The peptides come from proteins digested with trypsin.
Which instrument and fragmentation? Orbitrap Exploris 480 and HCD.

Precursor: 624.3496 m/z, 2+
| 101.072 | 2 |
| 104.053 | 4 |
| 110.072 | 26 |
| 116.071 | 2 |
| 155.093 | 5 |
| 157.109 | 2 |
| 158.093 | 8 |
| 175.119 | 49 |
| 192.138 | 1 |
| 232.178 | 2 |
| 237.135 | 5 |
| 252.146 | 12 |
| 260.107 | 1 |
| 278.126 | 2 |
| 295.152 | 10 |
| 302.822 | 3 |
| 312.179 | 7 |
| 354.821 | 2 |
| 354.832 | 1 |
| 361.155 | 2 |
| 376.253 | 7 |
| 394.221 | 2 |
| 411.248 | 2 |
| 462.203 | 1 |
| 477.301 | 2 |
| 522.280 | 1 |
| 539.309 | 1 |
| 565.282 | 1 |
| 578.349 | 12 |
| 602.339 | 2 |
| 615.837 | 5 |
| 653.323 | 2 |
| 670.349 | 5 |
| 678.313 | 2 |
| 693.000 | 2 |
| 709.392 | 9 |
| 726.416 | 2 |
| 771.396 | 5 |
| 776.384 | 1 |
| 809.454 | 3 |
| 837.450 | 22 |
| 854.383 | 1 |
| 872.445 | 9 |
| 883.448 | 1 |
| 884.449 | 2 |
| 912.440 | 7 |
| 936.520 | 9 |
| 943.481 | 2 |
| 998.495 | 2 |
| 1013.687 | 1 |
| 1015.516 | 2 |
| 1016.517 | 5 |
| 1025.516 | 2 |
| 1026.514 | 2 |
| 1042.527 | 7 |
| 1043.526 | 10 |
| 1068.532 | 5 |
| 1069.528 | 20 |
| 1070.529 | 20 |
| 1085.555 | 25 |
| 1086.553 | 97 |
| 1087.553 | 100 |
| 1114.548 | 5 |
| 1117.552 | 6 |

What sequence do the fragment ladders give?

The precursor's neutral mass is 1246.685 Da, given m/z 624.3496 and charge 2+.

y ladder from the C-terminus, baseline water + proton = 19.018:
y1 175.119: +156.101 = R
y2 312.179: +137.060 = H
y3 411.248: +99.069 = V
y4 539.309: +128.061 = Q
y5 670.349: +131.040 = M
y6 771.396: +101.047 = T
y7 872.445: +101.049 = T
Final y -> MH+: 375.25 = A with the terminal +304.21

For the b series, read from the N-terminus and start from a proton (1.007):
b1 376.253: +375.246 = A with the terminal +304.21
b2 477.301: +101.048 = T
b3 578.349: +101.048 = T
b4 709.392: +131.043 = M
b5 837.450: +128.058 = Q
b6 936.520: +99.070 = V
MH+ less water exceeds the last b ion by 293.16, corresponding to perhaps H + R (order unknown)

[TMTpro]-ATTMQVHR is the matched peptide, and its calculated mass is 1246.678 Da.

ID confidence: secure, 99%
Matched peaks:
- y1, 175.119
- imm. H, 110.072
- b5, 837.450
- b3, 578.349
- y2-NH3, 295.152
- y7, 872.445
- b4, 709.392
- b6, 936.520
- y1-NH3, 158.093
- y2, 312.179
- b1, 376.253
- prec-NH3++, 615.837
- y5, 670.349
- y6, 771.396
- imm. M, 104.053
- a5, 809.454
- y3-NH3, 394.221
- y1-H2O, 157.109
- int TMQ, 361.155
- y3, 411.248
- imm. Q, 101.072
- b2, 477.301
- y5-NH3, 653.323
- y4, 539.309
- y4-NH3, 522.280
- int TTMQ, 462.203